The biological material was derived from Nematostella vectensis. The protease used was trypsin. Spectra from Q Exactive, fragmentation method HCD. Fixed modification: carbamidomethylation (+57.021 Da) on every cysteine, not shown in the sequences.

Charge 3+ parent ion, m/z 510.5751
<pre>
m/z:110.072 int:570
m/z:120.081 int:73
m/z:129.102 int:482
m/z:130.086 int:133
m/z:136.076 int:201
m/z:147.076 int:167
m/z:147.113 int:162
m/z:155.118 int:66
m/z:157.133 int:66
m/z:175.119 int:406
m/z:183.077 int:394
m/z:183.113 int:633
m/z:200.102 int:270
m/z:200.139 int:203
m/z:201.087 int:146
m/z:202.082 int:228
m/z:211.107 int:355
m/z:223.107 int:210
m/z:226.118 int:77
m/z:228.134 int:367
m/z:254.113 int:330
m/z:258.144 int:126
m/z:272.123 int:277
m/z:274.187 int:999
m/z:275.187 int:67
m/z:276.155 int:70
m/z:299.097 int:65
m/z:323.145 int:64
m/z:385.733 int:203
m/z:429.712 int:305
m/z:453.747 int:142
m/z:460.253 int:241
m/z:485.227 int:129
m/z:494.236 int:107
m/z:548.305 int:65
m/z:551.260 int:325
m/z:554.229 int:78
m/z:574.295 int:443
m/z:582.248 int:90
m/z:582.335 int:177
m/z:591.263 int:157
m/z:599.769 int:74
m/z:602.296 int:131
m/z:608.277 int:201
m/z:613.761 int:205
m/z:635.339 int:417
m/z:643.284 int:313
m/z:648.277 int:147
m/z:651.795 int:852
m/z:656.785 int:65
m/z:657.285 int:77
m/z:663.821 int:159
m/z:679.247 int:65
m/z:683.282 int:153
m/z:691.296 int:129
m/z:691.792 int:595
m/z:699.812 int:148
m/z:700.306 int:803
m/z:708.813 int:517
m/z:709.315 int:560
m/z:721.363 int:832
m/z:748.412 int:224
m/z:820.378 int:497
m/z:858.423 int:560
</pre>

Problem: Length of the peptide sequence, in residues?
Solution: 13 residues.

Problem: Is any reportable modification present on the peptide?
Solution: No reportable modification.

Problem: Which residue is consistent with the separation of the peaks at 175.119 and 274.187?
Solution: For a gap of 99.068, the match is valine (V), with residue mass 99.068.

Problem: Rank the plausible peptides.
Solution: LNSNNEHFNGEVR 99%

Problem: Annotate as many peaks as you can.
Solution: imm(H) 110.072; imm(F) 120.081; y1 175.119; a2 200.139; int(NS) 202.082; b2-NH3 211.107; b2 228.134; y2 274.187; y7^2+ 429.712; y4 460.253; y8-H2O^2+ 485.227; y8^2+ 494.236; y9^2+ 551.260; y5 574.295; y10-NH3^2+ 599.769; y10^2+ 608.277; y11-NH3^2+ 643.284; y11^2+ 651.795; y12-H2O^2+ 699.812; y12-NH3^2+ 700.306; y12^2+ 708.813; y12^2+ isotope 709.315; y6 721.363; y7 858.423

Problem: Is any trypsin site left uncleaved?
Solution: The peptide contains none.